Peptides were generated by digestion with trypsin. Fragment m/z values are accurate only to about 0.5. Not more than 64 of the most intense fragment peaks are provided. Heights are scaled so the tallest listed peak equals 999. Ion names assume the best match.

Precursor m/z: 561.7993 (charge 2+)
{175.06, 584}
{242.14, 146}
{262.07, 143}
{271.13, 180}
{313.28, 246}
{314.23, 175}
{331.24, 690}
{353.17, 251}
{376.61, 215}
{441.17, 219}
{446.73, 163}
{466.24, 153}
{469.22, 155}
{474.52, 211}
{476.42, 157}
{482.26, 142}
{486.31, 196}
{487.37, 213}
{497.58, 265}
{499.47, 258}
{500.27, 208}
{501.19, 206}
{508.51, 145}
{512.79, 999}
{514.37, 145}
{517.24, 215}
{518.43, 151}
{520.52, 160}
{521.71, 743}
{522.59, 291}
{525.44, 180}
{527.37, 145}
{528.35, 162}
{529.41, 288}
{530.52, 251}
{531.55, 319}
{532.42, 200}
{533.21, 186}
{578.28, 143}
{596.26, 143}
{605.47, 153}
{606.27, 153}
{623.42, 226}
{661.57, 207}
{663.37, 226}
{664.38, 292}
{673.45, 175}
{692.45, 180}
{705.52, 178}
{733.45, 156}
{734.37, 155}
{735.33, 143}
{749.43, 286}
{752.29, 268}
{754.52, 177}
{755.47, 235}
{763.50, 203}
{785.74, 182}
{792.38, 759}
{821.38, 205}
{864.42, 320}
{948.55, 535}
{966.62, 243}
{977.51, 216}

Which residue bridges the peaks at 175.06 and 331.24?
It works out to 156.18, which fits arginine (R) (residue mass 156.10).

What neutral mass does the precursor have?
Taking the proton mass 1.00728 off the m/z and then multiplying by 2 gives 1121.584 Da.

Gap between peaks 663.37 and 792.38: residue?
The distance between the peaks is 129.01, which fits the residue mass of glutamate (E), 129.04.

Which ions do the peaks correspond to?
175.06 y1, 242.14 b2, 313.28 y2-H2O, 331.24 y2, 353.17 b3-H2O, 482.26 b4-H2O, 623.42 y4, 663.37 b5, 752.29 y5, 792.38 b6, 864.42 y6-NH3, 948.55 b7, 977.51 y7-NH3

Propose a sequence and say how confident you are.
KLEEYERR
Confidence in the match: 0.99
Next best: none

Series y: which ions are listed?
y1, y2, y4 and y5.

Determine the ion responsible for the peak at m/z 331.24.
The ion at m/z 331.24 is y2, corresponding to the last 2 residues (RR), charge 1+.

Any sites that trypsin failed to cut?
2: after K1 and R7.

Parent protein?
Ras/Rap GTPase-activating protein SynGAP (Syngap1, F6SEU4, Mus musculus), residues 1212 to 1219; the same sequence is also encoded elsewhere (other genes: 1).